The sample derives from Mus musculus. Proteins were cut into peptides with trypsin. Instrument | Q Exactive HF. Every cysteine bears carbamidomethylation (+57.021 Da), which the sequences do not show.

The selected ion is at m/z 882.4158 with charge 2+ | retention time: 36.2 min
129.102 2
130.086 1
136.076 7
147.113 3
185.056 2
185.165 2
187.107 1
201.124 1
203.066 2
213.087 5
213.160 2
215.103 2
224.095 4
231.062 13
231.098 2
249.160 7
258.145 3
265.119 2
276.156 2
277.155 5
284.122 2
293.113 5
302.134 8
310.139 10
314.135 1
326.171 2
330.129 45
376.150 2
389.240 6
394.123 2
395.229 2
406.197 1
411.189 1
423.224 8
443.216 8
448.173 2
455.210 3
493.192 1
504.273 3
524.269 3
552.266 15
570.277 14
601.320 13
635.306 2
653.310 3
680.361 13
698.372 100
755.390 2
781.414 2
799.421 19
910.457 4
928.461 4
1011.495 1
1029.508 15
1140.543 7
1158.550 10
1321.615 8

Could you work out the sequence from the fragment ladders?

The neutral mass of the precursor (m/z 882.4158, 2+) is 1762.817 Da.

y series from the C-terminal end, starting value H2O + H+ (19.018):
y1 147.113: +128.095 = K
y2 276.156: +129.043 = E
y3 389.240: +113.084 = L/I
y5 601.320: +212.080 = possibly D + P (order not shown)
y6 698.372: +97.052 = P
y7 799.421: +101.049 = T
y8 928.461: +129.040 = E
y9 1029.508: +101.047 = T
y10 1158.550: +129.042 = E
y11 1321.615: +163.065 = Y
MH+ exceeds the last y ion by 442.21, corresponding to an unread stretch

For the b series, read from the N-terminus and start from a proton (1.007):
b2 231.062: +230.055 = a mass that would fit D + D
b3 330.129: +99.067 = V
b4 443.216: +113.087 = L/I

That gives (230.055 Da)VLYETETP(212.080 Da)LEK; these steps do not settle the rest. Read L as L or I.

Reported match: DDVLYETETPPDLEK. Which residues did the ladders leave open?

- DD: calculated 230.054, observed 230.055
- PD: calculated 212.080, observed 212.080
Peptide mass: 1762.815 Da (calculated).

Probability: 99%
Assigned peaks:
147.113 → y_1
276.156 → y_2
389.240 → y_3
601.320 → y_5
698.372 → y_6
799.421 → y_7
928.461 → y_8
1029.508 → y_9
1158.550 → y_10
1321.615 → y_11
231.062 → b_2
330.129 → b_3
443.216 → b_4
129.102 → y_1-H2O
130.086 → y_1-NH3
258.145 → y_2-H2O
680.361 → y_6-H2O
781.414 → y_7-H2O
910.457 → y_8-H2O
1011.495 → y_9-H2O
1140.543 → y_10-H2O
203.066 → a_2
302.134 → a_3
185.165 → int VL-CO
187.107 → int DV-CO
213.087 → int PD
213.160 → int VL
215.103 → int DV
231.098 → int ET
249.160 → int LY-CO
265.119 → int YE-CO
277.155 → int LY
293.113 → int YE
310.139 → int PPD
326.171 → int PDL
406.197 → int LYE
411.189 → int TPPD
423.224 → int PPDL
455.210 → int PDLE
552.266 → int PPDLE
136.076 → immonium Y